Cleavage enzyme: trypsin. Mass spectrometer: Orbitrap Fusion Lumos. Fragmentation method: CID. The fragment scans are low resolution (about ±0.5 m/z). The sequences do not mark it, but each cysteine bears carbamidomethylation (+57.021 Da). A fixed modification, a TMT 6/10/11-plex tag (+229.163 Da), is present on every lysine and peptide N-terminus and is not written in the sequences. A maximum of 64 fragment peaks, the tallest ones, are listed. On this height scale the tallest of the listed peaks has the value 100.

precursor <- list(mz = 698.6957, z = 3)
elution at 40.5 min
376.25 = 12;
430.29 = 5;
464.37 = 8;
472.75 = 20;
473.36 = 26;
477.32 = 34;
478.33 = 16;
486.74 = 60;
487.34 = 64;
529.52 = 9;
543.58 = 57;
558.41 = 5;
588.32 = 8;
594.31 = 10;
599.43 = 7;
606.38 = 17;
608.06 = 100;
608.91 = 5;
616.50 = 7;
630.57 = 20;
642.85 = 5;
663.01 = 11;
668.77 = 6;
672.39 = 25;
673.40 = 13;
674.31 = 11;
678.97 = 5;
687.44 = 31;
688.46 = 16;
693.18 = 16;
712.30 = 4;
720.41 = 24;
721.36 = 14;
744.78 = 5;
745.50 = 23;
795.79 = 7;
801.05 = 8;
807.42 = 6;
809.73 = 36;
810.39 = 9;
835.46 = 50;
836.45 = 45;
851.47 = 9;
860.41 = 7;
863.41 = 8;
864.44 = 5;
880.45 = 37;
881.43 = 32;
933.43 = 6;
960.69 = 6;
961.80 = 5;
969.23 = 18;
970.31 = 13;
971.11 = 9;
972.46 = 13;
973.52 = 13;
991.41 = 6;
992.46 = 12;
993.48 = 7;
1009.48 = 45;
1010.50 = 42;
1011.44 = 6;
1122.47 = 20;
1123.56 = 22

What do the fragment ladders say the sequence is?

The 3+ precursor ion, m/z 698.6957, has neutral mass 2093.065 Da.

Beginning at water plus a proton (19.018), read the y ions from the C-terminus:
y1 376.25: +357.23 = K(+229.16)
y2 477.32: +101.07 = T
y3 606.38: +129.06 = E
y4 720.41: +114.03 = N
y5 880.45: +160.04 = C(+57.02)
y6 1009.48: +129.03 = E
y7 1122.47: +112.99 = L/I
Last y ion to whole peptide (MH+): 971.60 = a gap, left open

b ions read from the N-terminal end; the starting point is a proton (1.007):
b2 430.29: +429.28 = a gap that may be A + E, or L/I + S, or T + V, after taking off the terminal +229.16 (this step gives no order)
b3 558.41: +128.12 = Q
b4 672.39: +113.98 = N
b5 835.46: +163.07 = Y
b6 972.46: +137.00 = H

Result: <gap 429.28>QNYHLECNETK, incomplete where a mass is shown. L is written for L/I.

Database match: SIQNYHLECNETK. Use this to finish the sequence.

The gap of 429.28 is (tmt)-SI, calculated 429.279.
The peptide's calculated mass is 2093.062 Da.

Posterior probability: 99%
Ion assignments:
y1 376.25
b2 430.29
y2 477.32
b6^2 486.74
b7^2 543.58
b3 558.41
y3-18 588.32
y3 606.38
b8^2 608.06
y8^2 630.57
b4 672.39
b4 isotope 673.40
b9-18^2 678.97
y4 720.41
y4 isotope 721.36
b10^2 744.78
a5 807.42
b11^2 809.73
b5 835.46
y5-17 863.41
y5-17 isotope 864.44
y5 880.45
b6 972.46
y6-17 992.46
y6-17 isotope 993.48
y6 1009.48
y7 1122.47